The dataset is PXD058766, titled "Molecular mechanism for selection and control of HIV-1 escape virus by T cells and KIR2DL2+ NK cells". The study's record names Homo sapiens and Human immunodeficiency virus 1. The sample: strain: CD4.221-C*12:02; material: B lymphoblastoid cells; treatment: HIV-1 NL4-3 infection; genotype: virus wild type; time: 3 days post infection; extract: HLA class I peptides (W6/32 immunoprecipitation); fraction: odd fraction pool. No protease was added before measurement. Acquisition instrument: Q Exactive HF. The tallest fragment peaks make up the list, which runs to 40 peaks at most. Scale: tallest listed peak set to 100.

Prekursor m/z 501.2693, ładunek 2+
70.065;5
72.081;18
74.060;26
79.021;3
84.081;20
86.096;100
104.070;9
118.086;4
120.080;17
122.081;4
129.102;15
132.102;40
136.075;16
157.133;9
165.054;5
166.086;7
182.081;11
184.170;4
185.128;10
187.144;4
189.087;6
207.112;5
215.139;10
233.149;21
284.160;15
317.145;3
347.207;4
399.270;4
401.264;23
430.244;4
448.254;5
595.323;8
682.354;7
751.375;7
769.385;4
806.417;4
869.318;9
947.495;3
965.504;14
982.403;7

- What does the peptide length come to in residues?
  Length: 9 residues.

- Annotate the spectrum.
  74.060,immonium T
84.081,immonium K-NH3
86.096,immonium L/I
120.080,immonium F
132.102,y1
189.087,internal-ST
215.139,y2-H2O
233.149,y2
347.207,b3
430.244,b4-H2O
448.254,b4
595.323,b5
682.354,b6
751.375,b7-H2O
769.385,b7

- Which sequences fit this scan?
  KAFTFSSTL
ID confidence: confident, 99%
Other possibilities: none close

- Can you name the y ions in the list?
  y1 and y2.